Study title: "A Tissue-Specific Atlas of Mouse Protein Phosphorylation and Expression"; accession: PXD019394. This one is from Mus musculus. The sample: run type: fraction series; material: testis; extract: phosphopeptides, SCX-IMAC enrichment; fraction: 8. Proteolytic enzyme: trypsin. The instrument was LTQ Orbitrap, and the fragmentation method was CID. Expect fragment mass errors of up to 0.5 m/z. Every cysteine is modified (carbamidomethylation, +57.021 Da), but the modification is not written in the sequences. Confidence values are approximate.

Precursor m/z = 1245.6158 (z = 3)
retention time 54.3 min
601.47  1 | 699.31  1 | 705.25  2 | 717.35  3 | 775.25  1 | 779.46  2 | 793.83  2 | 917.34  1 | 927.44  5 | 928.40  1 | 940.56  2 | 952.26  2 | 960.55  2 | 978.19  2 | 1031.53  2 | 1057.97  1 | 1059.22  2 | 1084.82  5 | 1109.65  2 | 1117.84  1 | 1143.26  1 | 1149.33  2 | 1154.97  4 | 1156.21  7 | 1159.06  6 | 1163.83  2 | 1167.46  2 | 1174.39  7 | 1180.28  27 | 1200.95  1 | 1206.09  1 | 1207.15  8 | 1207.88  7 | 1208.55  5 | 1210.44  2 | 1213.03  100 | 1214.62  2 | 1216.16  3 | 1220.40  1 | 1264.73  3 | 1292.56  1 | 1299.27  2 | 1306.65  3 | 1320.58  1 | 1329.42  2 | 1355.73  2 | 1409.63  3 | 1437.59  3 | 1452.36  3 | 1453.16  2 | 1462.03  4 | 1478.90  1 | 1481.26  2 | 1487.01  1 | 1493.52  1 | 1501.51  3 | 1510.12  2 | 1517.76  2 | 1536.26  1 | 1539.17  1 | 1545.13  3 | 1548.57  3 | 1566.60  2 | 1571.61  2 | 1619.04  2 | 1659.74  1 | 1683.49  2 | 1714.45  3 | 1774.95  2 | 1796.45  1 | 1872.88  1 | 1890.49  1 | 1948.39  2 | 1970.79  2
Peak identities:
ion	m/z
y6	717.35
y8	927.44
y8 isotope	928.40
y19++	1084.82
y10-H3PO4	1109.65
b24-H3PO4++	1159.06
b24++	1207.88
precursor-H3PO4+++	1213.03
b25++	1264.73
b15	1437.59
y17-H3PO4	1872.88
y17	1970.79
Ranked matches:
#1 SSSSLLASPSHIAAKEPTPS(+79.97)IASDIS(+79.97)LPIATQELR [30%]
#2 SSSSLLASPSHIAAKEPT(+79.97)PSIASDIS(+79.97)LPIATQELR [30%]
#3 SSSSLLASPSHIAAKEPTPSIAS(+79.97)DIS(+79.97)LPIATQELR [25%]
Localization is not certain.
Protein match: Extended synaptotagmin-2 (Esyt2, Q3TZZ7)
Species: Mus musculus
Neutral mass: 3733.826 Da